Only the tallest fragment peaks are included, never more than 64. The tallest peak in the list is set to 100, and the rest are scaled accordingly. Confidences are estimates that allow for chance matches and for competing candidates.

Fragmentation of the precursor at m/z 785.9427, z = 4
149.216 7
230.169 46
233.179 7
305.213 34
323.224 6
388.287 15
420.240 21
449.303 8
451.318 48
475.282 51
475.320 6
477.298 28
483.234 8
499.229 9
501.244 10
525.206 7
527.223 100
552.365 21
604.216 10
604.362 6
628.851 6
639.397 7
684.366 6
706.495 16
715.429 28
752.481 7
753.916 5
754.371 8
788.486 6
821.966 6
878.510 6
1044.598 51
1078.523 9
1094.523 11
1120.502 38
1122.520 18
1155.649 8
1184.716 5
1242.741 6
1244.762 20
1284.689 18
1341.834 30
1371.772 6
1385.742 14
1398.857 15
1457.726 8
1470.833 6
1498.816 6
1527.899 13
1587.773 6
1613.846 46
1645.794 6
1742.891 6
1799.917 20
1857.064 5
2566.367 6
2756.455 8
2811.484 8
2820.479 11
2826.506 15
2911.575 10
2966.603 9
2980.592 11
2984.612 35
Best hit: (tmtpro)-DSK(tmtpro)SEETLDEGPPK(tmtpro)YTK(tmtpro)
Conf.: confident
Formula: C114[13C]28H230N24[15N]8O45 | Error: +0.7 ppm | Backbone bonds with an ion: 11 of 16 | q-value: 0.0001 | Observed mass: 3139.742 Da
Explained peaks: 305.213 = cleaved tag, 420.240 = b1, 451.318 = y1, 552.365 = y2, 684.366 = b7-H2O 2+, 715.429 = y3, 821.966 = y9 2+, 878.510 = y10 2+, 1155.649 = b5, 1284.689 = b6, 1341.834 = y6, 1385.742 = b7, 1398.857 = y7, 1470.833 = a8, 1498.816 = b8, 1527.899 = y8, 1613.846 = b9, 1742.891 = b10, 1799.917 = b11, 1857.064 = y11

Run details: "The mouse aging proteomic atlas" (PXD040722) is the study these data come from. Source species: Mus musculus. Sample conditions: strain: C57BL/6J; genotype: wild type; mixed in run: ages 6, 15, 24 and 30 months. Enzymatic digestion was performed using trypsin. Instrument of acquisition: Orbitrap Fusion Lumos.